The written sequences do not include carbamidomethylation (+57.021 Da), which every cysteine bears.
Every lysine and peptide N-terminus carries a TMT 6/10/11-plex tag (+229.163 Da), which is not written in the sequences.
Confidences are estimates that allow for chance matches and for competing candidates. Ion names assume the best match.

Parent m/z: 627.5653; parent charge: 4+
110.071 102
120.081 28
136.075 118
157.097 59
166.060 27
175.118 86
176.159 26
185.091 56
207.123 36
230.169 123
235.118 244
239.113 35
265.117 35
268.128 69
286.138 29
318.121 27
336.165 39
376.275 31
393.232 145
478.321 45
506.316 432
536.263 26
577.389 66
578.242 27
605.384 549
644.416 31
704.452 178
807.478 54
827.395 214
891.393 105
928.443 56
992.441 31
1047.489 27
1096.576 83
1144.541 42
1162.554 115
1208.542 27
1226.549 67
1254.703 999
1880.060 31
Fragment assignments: 175.12: y1 +R | 891.39: y7 | 992.44: y8 +T | 1226.55: y10 +PH | 393.23: b1 +Y | 506.32: b2 +L | 605.38: b3 +V | 704.45: b4 +V | 536.26: y4-64 | 827.40: y7-64 | 928.44: y8-64 | 1162.55: y10-64 | 1208.54: y10-18 | 478.32: a2 | 577.39: a3 | 157.10: int(PS-28) | 185.09: int(PS) | 207.12: int(PH-28) | 235.12: int(PH) | 239.11: int(HT) | 265.12: int(TY) | 268.13: int(PST-18) | 286.14: int(PST) | 336.17: int(PHT) | 578.24: int(PSTYE) | 110.07: imm(H) | 120.08: imm(F) | 136.08: imm(Y) | 230.17: tag ion
Sequences that fit: {"YLVVPSTYEPHTPGHFM(ox)MR": "50%", "YLVVPSTYEPHTPGHFMM(ox)R": "35%"}
Positional isomers that this scan does not fully resolve.
Taxon: Nematostella vectensis

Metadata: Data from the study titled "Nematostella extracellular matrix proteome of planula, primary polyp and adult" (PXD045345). organism=Nematostella vectensis. Conditions of this sample: material: decellularized mesoglea (extracellular matrix). For digestion, trypsin was used. These spectra were measured on Q Exactive.